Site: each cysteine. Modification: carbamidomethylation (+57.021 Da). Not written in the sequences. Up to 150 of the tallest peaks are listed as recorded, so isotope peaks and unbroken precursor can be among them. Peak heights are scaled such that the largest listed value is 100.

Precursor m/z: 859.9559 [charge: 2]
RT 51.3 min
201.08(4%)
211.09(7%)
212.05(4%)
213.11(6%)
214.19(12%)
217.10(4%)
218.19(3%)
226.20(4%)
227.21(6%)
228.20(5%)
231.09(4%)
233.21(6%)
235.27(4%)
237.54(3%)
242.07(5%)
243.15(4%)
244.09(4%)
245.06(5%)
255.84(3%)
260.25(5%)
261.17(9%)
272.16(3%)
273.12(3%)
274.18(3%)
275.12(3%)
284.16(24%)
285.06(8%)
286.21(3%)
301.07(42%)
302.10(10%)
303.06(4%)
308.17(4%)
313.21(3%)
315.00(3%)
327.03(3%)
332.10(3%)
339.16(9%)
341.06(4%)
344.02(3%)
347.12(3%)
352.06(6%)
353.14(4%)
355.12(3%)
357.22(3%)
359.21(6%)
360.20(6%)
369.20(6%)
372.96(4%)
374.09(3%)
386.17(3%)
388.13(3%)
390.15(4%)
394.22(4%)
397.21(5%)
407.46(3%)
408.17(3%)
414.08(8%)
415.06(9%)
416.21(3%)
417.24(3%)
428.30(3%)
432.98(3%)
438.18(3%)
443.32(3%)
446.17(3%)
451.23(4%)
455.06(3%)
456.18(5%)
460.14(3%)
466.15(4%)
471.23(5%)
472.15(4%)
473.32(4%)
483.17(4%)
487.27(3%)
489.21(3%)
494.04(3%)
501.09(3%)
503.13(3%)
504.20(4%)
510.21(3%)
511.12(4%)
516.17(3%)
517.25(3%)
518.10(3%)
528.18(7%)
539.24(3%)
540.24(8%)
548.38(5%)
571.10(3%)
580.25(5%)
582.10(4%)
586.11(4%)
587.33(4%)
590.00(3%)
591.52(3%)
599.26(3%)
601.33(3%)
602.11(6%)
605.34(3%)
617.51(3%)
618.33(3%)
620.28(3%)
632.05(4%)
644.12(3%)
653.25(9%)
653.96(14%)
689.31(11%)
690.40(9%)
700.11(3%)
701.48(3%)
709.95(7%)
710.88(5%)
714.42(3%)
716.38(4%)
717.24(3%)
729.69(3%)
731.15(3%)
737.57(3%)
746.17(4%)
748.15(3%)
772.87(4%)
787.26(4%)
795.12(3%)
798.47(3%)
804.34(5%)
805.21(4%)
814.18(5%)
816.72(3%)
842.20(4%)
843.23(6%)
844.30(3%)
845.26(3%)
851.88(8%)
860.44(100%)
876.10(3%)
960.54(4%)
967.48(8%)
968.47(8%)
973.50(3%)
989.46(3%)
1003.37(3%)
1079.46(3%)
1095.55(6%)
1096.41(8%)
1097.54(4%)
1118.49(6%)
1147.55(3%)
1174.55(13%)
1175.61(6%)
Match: WNLPIQYDSWIKR - firm, 99%
Modifications: none; Calculated mass: 1717.8940 Da; Matched intensity: 17%; Backbone bonds with an ion: 7 of 12; Protein match: Uncharacterized methyltransferase YcgJ (ycgJ, O31474)
Peak identities: 689.31 (y(5)), 804.34 (y(6)), 967.48 (y(7)), 1095.55 (y(8)), 548.38 (y(8)^2+), 709.95 (y(11)^2+), 301.07 (b(2)), 414.08 (b(3)), 511.12 (b(4)), 284.16 (b(2)-17), 397.21 (b(3)-17), 494.04 (b(4)-17), 386.17 (a(3)), 483.17 (a(4))

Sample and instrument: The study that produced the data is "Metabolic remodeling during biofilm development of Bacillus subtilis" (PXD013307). Taxonomy: Bacillus subtilis subsp. subtilis NCIB 3610 = ATCC 6051 = DSM 10. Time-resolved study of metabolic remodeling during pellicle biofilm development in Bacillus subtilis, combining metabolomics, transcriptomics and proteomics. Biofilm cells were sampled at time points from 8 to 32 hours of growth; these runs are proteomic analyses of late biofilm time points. Sample conditions: strain: NCIB 3610; material: pellicle biofilm cells; time: 32 h. The enzyme used for digestion was trypsin. Ions fragmented via HCD. The fragment scans are low resolution (about ±0.5 m/z).